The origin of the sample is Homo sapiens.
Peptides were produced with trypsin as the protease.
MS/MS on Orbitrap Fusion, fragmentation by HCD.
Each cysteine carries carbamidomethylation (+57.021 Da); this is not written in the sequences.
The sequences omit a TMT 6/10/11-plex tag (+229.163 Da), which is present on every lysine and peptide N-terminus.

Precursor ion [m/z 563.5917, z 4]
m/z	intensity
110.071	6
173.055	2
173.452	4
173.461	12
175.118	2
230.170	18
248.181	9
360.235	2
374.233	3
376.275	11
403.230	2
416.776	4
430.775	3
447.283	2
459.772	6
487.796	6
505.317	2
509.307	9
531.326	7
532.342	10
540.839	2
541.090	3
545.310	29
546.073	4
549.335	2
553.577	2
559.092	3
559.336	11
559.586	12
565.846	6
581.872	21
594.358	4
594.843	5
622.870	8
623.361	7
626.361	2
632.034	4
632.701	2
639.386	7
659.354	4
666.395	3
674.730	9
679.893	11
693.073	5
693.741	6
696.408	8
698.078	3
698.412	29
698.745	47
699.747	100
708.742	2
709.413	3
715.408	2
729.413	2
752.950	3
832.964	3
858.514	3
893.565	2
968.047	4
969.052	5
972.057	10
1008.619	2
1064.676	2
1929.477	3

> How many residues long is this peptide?
Its length is 11 residues.

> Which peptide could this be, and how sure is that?
KCLNDVGICKK
Certainty: 99%

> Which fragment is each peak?
376.275 y_1+
893.565 y_3+
447.283 y_3++
532.342 y_5++
581.872 y_6++
639.386 y_7++
696.408 y_8++
752.950 y_9++
832.964 y_10++
374.233 b_2++
430.775 b_3++
487.796 b_4++
545.310 b_5++
594.843 b_6++
623.361 b_7++
679.893 b_8++
559.092 p-H2O++++
559.336 p-NH3++++
230.170 whole tag
559.586 p-NH3++++ 13C

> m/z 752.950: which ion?
It is y_9++ at m/z 752.950: the last 9 residues (LNDVGICKK), charge 2+.

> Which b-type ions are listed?
b2, b3, b4, b5, b6, b7 and b8.